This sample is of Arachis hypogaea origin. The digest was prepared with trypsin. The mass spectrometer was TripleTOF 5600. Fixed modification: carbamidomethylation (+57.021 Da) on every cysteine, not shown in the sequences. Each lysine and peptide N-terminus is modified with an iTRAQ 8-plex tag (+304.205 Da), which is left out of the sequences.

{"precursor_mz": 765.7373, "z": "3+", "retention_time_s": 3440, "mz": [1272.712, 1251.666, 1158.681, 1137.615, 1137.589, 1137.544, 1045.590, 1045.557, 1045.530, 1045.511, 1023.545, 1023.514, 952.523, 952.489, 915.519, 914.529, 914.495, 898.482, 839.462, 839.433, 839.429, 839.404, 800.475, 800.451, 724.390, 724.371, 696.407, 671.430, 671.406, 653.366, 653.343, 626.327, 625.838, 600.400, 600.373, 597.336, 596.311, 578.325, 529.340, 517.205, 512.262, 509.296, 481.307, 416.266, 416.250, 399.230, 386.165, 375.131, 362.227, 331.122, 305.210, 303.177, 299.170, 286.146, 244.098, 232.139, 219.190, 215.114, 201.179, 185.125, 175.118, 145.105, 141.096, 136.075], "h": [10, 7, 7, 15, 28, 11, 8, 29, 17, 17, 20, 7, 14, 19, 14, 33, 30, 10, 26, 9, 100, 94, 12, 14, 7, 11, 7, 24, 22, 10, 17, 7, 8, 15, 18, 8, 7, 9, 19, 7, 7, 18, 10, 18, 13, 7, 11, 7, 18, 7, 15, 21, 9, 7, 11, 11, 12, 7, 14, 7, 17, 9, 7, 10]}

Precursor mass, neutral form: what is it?
2294.190 Da; that is (m/z − 1.00728) times 3.

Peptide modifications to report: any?
No, nothing to report.

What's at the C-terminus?
Arginine, written R.

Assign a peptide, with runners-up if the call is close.
GFSGADLANLMNEAAILAGR
Chance of being right: 99%

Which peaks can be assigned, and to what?
839.43: b6
914.50: y9
1045.56: y10
1137.59: b9
671.43: y7
303.18: y3
1023.55: b8
529.34: y5
952.49: b7
509.30: b2
416.27: y4
600.37: y6
175.12: y1
305.21: intact tag
800.45: y8
232.14: y2
386.17: int NEAA
653.37: b4
481.31: a2
578.33: b3-H2O
299.17: int LAN
286.15: y3-NH3
724.39: b5
399.23: y4-NH3
331.12: int SGAD
375.13: int MNE
215.11: y2-NH3

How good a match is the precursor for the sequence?
Taking 765.7405 as the calculated m/z, the error equals -4.1 ppm.

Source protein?
AAA+ ATPase domain-containing protein (Ahy_B04g070459, A0A444ZH09), residues 433 to 452; number of other genes with the same peptide: 3.

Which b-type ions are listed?
b2, b4, b5, b6, b7, b8 and b9.

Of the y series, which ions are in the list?
y1, y2, y3, y4, y5, y6, y7, y8, y9 and y10.